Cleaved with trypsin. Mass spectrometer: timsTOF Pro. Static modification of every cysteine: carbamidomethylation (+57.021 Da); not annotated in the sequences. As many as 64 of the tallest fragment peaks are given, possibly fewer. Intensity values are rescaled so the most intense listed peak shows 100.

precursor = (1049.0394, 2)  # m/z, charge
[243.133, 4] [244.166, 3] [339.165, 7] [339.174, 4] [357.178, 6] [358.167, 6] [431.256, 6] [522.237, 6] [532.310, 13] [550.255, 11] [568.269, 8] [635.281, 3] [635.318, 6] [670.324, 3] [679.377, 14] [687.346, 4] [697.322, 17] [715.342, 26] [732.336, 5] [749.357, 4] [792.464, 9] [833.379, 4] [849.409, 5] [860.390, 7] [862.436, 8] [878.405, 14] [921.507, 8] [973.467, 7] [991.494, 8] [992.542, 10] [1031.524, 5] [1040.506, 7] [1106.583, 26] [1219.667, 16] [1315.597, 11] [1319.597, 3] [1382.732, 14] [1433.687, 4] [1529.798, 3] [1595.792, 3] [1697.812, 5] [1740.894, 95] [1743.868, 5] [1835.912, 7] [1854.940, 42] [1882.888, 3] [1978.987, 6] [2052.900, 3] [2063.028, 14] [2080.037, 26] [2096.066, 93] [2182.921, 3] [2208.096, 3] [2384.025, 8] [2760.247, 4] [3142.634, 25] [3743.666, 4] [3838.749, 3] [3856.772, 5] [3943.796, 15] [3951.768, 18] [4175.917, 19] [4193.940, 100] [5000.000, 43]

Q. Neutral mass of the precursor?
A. That works out to 2096.064 Da: (m/z − 1.00728) × 2.

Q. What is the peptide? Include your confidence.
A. EINPNFYINAELFTGNIK (secure, 99%)

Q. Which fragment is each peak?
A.
* 431.256 = y4
* 532.310 = y5 +T
* 679.377 = y6 +F
* 792.464 = y7 +L
* 921.507 = y8 +E
* 992.542 = y9 +A
* 1106.583 = y10 +N
* 1219.667 = y11 +I
* 1382.732 = y12 +Y
* 1529.798 = y13 +F
* 1740.894 = y15 +PN
* 1854.940 = y16 +N
* 243.133 = b2 +EI
* 357.178 = b3 +N
* 568.269 = b5 +PN
* 715.342 = b6 +F
* 878.405 = b7 +Y
* 991.494 = b8 +I
* 862.436 = y15-NH3++
* 339.165 = b3-H2O
* 860.390 = b7-H2O
* 973.467 = b8-H2O
* 687.346 = a6
* 522.237 = int. PNFY
* 635.318 = int. PNFYI
* 749.357 = int. PNFYIN

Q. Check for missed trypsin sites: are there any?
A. No.

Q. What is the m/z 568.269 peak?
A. m/z 568.269, ion b5, the first 5 residues (EINPN), charge 1+.